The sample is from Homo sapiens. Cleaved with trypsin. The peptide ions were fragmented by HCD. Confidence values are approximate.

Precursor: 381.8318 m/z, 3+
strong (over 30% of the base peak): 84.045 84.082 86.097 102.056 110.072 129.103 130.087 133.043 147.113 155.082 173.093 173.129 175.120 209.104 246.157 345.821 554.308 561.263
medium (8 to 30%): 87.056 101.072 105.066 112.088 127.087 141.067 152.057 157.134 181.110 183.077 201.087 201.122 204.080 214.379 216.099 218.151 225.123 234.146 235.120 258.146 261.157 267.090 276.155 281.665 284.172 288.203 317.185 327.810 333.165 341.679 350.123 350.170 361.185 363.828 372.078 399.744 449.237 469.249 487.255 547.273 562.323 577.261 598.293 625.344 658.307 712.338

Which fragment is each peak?
imm(E-H2O) 84.045, imm(K-NH3) 84.082, imm(N) 87.056, a1 102.056, imm(H) 110.072, y1-H2O 129.103, y1-NH3 130.087, imm(C(cam)) 133.043, y1 147.113, a2 173.093, b2-H2O 183.077, b2 201.087, y2 284.172, y4 469.249, y5 598.293, y6 712.338

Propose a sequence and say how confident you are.
- EAC[+57.0215]ANENAHK	confident, 99%

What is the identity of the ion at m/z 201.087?
m/z 201.087 represents b2, namely the first 2 residues (EA), charge 1+.